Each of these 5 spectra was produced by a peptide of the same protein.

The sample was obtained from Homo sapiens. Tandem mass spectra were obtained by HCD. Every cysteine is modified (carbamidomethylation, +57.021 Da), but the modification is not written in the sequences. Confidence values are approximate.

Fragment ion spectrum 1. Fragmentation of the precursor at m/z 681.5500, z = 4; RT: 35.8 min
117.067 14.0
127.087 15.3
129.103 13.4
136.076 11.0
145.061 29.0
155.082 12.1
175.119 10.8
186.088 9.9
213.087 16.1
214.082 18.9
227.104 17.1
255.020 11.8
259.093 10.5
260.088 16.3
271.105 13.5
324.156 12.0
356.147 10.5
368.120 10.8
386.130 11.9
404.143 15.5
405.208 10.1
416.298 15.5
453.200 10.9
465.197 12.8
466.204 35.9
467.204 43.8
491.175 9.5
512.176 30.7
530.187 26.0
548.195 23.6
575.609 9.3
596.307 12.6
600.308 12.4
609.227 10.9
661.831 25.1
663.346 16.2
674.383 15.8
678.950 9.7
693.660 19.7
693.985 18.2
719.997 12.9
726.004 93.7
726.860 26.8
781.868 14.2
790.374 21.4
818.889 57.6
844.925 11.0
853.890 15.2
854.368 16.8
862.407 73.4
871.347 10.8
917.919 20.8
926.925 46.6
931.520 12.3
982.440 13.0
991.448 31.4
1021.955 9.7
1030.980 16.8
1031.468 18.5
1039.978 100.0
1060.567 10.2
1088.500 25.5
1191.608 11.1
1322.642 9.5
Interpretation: GSSGDSGPPEESGQEMMEEKEEIRK
Confidence: high, 99%
Labelled peaks: y17++ = 1039.978, y18+++ = 726.004, y14++ = 862.407, y13++ = 818.889, y15++ = 926.925, y16++ = 991.448, b2+ = 145.061, b7-H2O+ = 530.187, y18++ = 1088.500, y10++ = 661.831, b7+ = 548.195, y12++ = 790.374, y15-H2O++ = 917.919, b3-H2O+ = 214.082, y17-NH3++ = 1031.468, internal PE = 227.104, internal SGD = 260.088, y5+ = 674.383, b5+ = 404.143, y3+ = 416.298, internal GP-CO = 127.087, y14-NH3++ = 853.890, y12-NH3++ = 781.868, a2+ = 117.067, b4-H2O+ = 271.105, y1-H2O+ = 129.103, y16-H2O++ = 982.440, y9++ = 596.307, y7+ = 931.520, internal GP = 155.082, internal PPE = 324.156, b5-H2O+ = 386.130, y9+ = 1191.608, internal PPEE = 453.200, b10+ = 871.347, internal EE = 259.093, internal PEE = 356.147, y8+ = 1060.567, internal GQ = 186.088, b6+ = 491.175, y10+ = 1322.642

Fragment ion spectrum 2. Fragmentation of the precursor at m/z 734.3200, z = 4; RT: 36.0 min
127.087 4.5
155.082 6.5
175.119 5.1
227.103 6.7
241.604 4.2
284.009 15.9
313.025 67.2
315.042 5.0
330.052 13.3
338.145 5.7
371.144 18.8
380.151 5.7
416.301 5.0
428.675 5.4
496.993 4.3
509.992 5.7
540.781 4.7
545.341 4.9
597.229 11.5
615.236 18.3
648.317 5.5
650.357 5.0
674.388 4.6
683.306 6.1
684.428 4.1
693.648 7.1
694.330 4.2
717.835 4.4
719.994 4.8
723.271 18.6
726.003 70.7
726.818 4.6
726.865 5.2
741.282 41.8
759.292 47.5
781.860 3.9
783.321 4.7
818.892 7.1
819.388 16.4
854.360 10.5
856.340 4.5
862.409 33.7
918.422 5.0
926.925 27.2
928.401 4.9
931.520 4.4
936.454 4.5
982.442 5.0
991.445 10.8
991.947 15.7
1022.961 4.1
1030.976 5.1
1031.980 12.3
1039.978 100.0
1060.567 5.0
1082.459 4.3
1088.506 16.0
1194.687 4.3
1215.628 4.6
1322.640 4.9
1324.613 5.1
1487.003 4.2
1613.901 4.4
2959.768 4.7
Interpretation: PGGGSSGDSGPPEESGQEMMEEKEEIRK
Confidence: fairly high, 90%
Labelled peaks: y17++ = 1039.978, y18+++ = 726.003, b10+ = 759.292, b10-H2O+ = 741.282, y14++ = 862.409, y15++ = 926.925, b8+ = 615.236, y18++ = 1088.506, y16++ 13C = 991.947, b8-H2O+ = 597.229, y16++ = 991.445, y17+++ = 693.648, y13++ = 818.892, internal PE = 227.103, b2+ = 155.082, b5-H2O+ = 338.145, y17-H2O++ = 1030.976, y16-H2O++ = 982.442, y15-NH3++ = 918.422, y8+ = 1060.567, y3+ = 416.301, y10+ = 1322.640, y4+ = 545.341, y5+ = 674.388, a2+ = 127.087, b11+ = 856.340, y7+ = 931.520, y11-NH3++ = 717.835, b13+ = 1082.459, y12-NH3++ = 781.860

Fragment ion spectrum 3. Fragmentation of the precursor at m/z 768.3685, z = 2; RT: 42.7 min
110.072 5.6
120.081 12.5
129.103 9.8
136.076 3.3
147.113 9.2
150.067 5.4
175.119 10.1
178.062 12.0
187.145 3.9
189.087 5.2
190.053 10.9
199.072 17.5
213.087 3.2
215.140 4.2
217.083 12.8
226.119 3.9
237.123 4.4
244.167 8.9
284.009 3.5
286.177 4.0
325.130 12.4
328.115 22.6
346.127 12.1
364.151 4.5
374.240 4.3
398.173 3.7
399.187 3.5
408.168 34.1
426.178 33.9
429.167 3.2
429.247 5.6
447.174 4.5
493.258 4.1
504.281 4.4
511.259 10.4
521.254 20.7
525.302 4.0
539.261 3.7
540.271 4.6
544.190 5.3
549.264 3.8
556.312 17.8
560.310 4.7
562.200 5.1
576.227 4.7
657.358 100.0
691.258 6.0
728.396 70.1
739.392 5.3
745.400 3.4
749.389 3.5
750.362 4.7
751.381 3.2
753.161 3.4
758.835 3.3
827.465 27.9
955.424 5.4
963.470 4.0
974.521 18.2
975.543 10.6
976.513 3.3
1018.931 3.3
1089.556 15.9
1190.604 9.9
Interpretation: DTETDFVAPGENLK
Confidence: high, 99%
Labelled peaks: y6+ = 657.358, y7+ = 728.396, y8+ = 827.465, b3-H2O+ = 328.115, y9+ = 974.521, b2-H2O+ = 199.072, y10+ = 1089.556, b2+ = 217.083, imm F = 120.081, b3+ = 346.127, y11+ = 1190.604, y1-H2O+ = 129.103, y1+ = 147.113, b6-H2O+ = 691.258, b5-H2O+ = 544.190, a2+ = 189.087, b5+ = 562.200, y5+ = 560.310, b4+ = 447.174, internal TDF = 364.151, y3+ = 374.240, internal APG = 226.119, b4-H2O+ = 429.167

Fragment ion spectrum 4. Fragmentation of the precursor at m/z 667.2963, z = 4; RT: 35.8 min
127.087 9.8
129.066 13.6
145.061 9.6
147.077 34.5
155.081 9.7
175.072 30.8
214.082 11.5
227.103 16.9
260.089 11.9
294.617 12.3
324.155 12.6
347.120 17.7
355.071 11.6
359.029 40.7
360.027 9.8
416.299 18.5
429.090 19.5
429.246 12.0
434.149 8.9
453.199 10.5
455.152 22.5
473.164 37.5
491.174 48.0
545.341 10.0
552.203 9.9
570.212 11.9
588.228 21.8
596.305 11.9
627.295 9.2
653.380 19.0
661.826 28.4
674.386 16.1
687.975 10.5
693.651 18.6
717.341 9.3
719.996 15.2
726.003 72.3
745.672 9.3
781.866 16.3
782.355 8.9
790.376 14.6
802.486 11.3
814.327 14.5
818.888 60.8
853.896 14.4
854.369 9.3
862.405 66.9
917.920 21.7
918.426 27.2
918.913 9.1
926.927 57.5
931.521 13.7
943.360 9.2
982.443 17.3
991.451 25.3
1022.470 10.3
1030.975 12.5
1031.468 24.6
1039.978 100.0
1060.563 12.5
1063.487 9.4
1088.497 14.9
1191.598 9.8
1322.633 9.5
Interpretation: SSGDSGPPEESGQEMMEEKEEIRK
Confidence: high, 99%
Labelled peaks: y17++ = 1039.978, y18+++ = 726.003, y14++ = 862.405, y13++ = 818.888, y15++ = 926.927, b6+ = 491.174, b6-H2O+ = 473.164, a2+ = 147.077, b2+ = 175.072, y10++ = 661.826, y15-H2O++ 13C = 918.426, y16++ = 991.451, y17-NH3++ = 1031.468, b7+ = 588.228, y15-H2O++ = 917.920, y17+++ = 693.651, y3+ = 416.299, b4+ = 347.120, y16-H2O++ = 982.443, internal PE = 227.103, y12-NH3++ = 781.866, y5+ = 674.386, y18++ = 1088.497, y12++ = 790.376, b9+ = 814.327, y14-NH3++ = 853.896, y7+ = 931.521, internal PPE = 324.155, y17-H2O++ = 1030.975, y8+ = 1060.563, internal SGD = 260.089, b7-H2O+ = 570.212, y9++ = 596.305, b3-H2O+ = 214.082, y6+ = 802.486, internal PPEE = 453.199, y4+ = 545.341, internal GP-CO = 127.087, y9+ = 1191.598, internal GP = 155.081, internal SG = 145.061, y10+ = 1322.633, y11-H2O++ = 717.341, b10+ = 943.360, b5+ = 434.149

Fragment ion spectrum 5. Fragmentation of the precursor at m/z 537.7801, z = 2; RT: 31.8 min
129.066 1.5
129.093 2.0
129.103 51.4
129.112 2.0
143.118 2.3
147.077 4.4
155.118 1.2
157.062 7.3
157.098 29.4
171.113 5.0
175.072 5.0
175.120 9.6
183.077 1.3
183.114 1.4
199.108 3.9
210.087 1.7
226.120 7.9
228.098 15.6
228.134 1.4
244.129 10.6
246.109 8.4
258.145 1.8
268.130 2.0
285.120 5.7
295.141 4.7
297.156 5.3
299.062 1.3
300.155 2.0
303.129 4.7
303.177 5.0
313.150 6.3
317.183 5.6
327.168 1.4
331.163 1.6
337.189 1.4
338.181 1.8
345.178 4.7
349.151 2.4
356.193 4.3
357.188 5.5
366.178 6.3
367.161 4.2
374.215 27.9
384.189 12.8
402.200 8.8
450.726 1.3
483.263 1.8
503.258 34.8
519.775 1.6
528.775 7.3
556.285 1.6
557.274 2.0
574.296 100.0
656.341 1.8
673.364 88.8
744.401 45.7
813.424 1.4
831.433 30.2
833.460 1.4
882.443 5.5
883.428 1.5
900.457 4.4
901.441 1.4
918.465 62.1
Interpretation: GVSSAVAEAQR
Confidence: high, 99%
Labelled peaks: y5+ = 574.296, y6+ = 673.364, y9+ = 918.465, a2+ = 129.103, y7+ = 744.401, y4+ = 503.258, y8+ = 831.433, b2+ = 157.098, y3+ = 374.215, internal SSA-H2O = 228.098, b5-H2O+ = 384.189, b3+ = 244.129, y1+ = 175.120, b5+ = 402.200, internal SSA = 246.109, b3-H2O+ = 226.120, internal SS-H2O = 157.062, p-H2O++ = 528.775, b4-H2O+ = 313.150, y3-NH3+ = 357.188, internal AV = 171.113, internal SS = 175.072, y2+ = 303.177, internal VSSA = 345.178, internal SS-CO = 147.077, internal AV-CO = 143.118, y5-NH3+ = 557.274, imm R = 129.112, internal VAE = 300.155, y6-NH3+ = 656.341, internal SAV = 258.145, b4+ = 331.163, y5-H2O+ = 556.285, y8-H2O+ = 813.424, y6++ = 337.189, y9-NH3+ = 901.441, y9-H2O++ = 450.726

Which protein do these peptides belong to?
Eukaryotic peptide chain release factor GTP-binding subunit ERF3B (GSPT2, Q8IYD1).

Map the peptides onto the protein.
GVSSAVAEAQR (31-41), PGGGSSGDSGPPEESGQEMMEEKEEIRK (161-188), GSSGDSGPPEESGQEMMEEKEEIRK (164-188), SSGDSGPPEESGQEMMEEKEEIRK (165-188), DTETDFVAPGENLK (479-492).

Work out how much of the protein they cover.
That is 53 of 628 residues, so 8%.